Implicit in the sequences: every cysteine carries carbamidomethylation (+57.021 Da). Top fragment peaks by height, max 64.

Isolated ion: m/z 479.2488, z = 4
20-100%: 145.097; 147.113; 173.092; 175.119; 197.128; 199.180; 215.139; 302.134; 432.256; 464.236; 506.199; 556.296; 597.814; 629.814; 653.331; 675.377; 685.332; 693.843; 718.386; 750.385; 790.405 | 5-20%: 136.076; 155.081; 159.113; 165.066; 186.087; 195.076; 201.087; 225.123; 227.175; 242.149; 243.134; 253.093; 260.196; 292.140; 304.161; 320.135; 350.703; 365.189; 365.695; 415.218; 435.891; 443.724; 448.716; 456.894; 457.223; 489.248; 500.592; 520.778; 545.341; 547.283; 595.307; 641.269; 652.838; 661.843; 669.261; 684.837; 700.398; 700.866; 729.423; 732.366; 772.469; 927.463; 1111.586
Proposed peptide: TAEIIQM(+15.99)ALHDKDREK 0.99
Mods: oxidation on M7 | Calculated mass: 1912.9677 Da | Precursor mass error: -0.8 ppm | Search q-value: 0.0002 | Order taken from the database: T1-A2, R14-E15
Interpreted peaks:
145.10 → a2
147.11 → y1
155.08 → b2-H2O
173.09 → b2
199.18 → internal II-CO
201.09 → internal AE
215.14 → internal EI-CO
225.12 → internal EI-H2O
227.18 → internal II
242.15 → internal IQ
243.13 → internal EI
253.09 → internal HD
302.13 → b3
415.22 → b4
432.26 → y3
464.24 → y7++
500.59 → y12+++
520.78 → y8++
547.28 → y4
556.30 → y9++
597.81 → y10-CH4SO++
629.81 → y10++
661.84 → y11-CH4SO++
675.38 → y5
684.84 → y11-H2O++
685.33 → y11-NH3++
693.84 → y11++
718.39 → y12-CH4SO++
750.39 → y12++
790.41 → y6
927.46 → y7
1111.59 → y9

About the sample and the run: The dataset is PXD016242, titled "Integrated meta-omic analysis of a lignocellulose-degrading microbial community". Sample details: organism: SEM1b microbial consortium (Ruminiclostridium thermocellum, Coprothermobacter proteolyticus, Methanothermobacter thermautotrophicus and others); material: cells from culture; medium: spruce cellulose medium; time: 13 h. Proteins were proteolysed with trypsin. Precursors were fragmented using HCD; instrument: Q Exactive.